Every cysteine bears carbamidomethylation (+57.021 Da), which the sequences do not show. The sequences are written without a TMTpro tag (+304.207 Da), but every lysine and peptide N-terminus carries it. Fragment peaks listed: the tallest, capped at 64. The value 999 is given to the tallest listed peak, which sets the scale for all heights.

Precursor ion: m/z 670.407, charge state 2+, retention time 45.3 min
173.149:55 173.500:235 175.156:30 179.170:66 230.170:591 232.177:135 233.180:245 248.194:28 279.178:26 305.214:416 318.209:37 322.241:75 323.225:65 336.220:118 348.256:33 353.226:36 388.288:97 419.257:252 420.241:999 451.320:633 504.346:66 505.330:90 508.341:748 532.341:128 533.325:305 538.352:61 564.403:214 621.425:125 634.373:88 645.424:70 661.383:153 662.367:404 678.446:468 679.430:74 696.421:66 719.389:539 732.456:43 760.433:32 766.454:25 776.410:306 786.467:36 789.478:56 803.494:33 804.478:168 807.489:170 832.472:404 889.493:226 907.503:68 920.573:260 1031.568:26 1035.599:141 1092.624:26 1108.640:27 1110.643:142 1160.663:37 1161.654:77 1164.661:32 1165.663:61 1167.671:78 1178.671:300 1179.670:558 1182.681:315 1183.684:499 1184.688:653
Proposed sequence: DLEGIGK
Certainty: 99%
Mods: only the fixed ones
Elemental formula: C47[13C]14H104N10[15N]4O18
Calculated mass: 1338.8004 Da
Cleavages seen: 6 of 6
Order taken from the database: none
Assigned peaks: [(420.241, "b1"), (508.341, "y2"), (451.320, "y1"), (719.389, "b4"), (678.446, "y4"), (305.214, "tag ion"), (662.367, "b3"), (832.472, "b5"), (533.325, "b2"), (920.573, "y6"), (889.493, "b6"), (807.489, "y5"), (804.478, "a5"), (621.425, "y3"), (505.330, "a2"), (634.373, "a3"), (789.478, "y5-H2O")]

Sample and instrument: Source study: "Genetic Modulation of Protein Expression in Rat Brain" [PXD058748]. Sample origin: Rattus norvegicus. Sample conditions: material: whole brain. Proteins were proteolysed with trypsin. Spectra were acquired by HCD fragmentation; the instrument was Orbitrap Fusion.